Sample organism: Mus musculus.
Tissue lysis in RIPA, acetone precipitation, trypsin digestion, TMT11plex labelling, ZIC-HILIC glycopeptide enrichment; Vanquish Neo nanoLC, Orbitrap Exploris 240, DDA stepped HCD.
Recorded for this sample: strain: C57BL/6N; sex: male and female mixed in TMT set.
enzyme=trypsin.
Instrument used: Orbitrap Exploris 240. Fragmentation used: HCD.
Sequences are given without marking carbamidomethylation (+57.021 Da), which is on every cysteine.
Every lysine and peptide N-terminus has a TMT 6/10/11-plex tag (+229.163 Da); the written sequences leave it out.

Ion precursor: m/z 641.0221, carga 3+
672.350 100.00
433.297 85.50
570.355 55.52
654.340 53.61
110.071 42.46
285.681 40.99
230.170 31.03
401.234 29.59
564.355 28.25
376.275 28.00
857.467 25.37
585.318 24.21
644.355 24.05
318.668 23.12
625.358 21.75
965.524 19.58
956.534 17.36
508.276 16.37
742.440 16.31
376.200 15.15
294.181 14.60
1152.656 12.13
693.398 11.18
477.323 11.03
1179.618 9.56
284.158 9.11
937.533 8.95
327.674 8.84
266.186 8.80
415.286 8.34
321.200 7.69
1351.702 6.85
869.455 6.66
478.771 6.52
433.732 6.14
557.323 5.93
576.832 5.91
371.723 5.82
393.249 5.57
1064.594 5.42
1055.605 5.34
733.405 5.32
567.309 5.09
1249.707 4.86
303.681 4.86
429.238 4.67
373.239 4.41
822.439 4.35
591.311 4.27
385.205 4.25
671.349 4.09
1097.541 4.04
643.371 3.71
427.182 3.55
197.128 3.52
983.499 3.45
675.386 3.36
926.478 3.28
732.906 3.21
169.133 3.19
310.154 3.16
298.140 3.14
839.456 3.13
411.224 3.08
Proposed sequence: GNPSSPPVVDTAHGK (99%)
Modified residues: only the fixed ones
Monoisotopic mass: 1920.0471 Da
Mass error: -1.4 ppm
Matched intensity: 81%
Cleavages seen: 12 of 14
From protein: Carboxylesterase 1F (Ces1f, Q91WU0)
Protein's organism: Mus musculus
Order not fixed by the main ion series: G1-N2, P3-S4
Fragment assignments:
ion	m/z
y1 +K	376.275
y2 +G	433.297
y3 +H	570.355
y3 2+	285.681
y4 2+ +A	321.200
y5 +T	742.440
y5 2+	371.723
y6 +D	857.467
y6 2+	429.238
y7 +V	956.534
y7 2+	478.771
y8 +V	1055.605
y9 +P	1152.656
y9 2+	576.832
y10 +P	1249.707
y10 2+	625.358
b2 +GN	401.234
b4 +PS	585.318
b5 +S	672.350
b8 +PPV	965.524
b9 +V	1064.594
b10 +D	1179.618
b12 +TA	1351.702
y2-H2O	415.286
y6-H2O	839.456
b4-H2O	567.309
b5-H2O	654.340
a2	373.239
a4	557.323
a5	644.355
a8	937.533
int(PV-CO)	169.133
int(PV)	197.128
int(PPV)	294.181
int(PPVV)	393.249
int(PVVD)	411.224
int(PPVVD)	508.276
H immonium	110.071
cleaved tag	230.170